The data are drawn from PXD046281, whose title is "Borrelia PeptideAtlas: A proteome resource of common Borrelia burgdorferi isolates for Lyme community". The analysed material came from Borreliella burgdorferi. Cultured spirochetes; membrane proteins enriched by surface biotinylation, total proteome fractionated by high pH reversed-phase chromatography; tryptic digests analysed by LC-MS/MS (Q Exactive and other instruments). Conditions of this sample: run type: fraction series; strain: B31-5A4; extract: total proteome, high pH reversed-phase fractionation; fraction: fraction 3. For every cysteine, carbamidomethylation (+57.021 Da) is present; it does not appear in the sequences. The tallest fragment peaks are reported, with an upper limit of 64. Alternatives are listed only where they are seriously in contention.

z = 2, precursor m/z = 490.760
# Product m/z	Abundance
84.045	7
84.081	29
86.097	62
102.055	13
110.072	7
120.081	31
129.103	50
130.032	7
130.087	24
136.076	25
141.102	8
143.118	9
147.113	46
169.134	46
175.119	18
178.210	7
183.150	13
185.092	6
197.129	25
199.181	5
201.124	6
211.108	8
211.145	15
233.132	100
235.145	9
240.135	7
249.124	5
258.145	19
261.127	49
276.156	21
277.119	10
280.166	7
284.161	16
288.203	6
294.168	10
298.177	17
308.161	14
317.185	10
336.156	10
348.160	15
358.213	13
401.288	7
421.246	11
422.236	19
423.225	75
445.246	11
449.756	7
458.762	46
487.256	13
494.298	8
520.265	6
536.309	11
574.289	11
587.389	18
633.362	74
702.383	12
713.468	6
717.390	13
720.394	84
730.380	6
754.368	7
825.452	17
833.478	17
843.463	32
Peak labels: 233.13 -> a(2) | 720.39 -> y(6) | 423.23 -> y(3) | 633.36 -> y(5) | 86.10 -> immonium L/I | 129.10 -> y(1)-H2O | 261.13 -> b(2) | 458.76 -> precursor-CH4SO(2+) | 147.11 -> y(1) | 120.08 -> immonium F | 84.08 -> immonium K-NH3 | 197.13 -> b(2)-CH4SO | 130.09 -> y(1)-NH3 | 276.16 -> y(2) | 258.15 -> y(2)-H2O | 833.48 -> y(7) | 298.18 -> int(LSP) | 284.16 -> b(3)-CH4SO | 348.16 -> b(3) | 211.15 -> int(PI) | 487.26 -> int(PIFE) | 358.21 -> int(PIF) | 183.15 -> int(PI-CO) | 102.06 -> immonium E | 702.38 -> y(6)-H2O | 536.31 -> y(4) | 445.25 -> int(SPIF) | 317.19 -> y(5)(2+) | 277.12 -> int(FE) | 494.30 -> b(5)-CH4SO | 84.05 -> immonium E-H2O | 280.17 -> int(LSP-H2O) | 201.12 -> int(LS) | 185.09 -> int(SP) | 249.12 -> int(FE-CO)
Shortlist:
1. M(ox)LSPIFEK | 0.99
Formula: C45H73N9O13S; Monoisotopic mass: 979.5049 Da; Matched intensity: 73%; Bond coverage: 7 of 7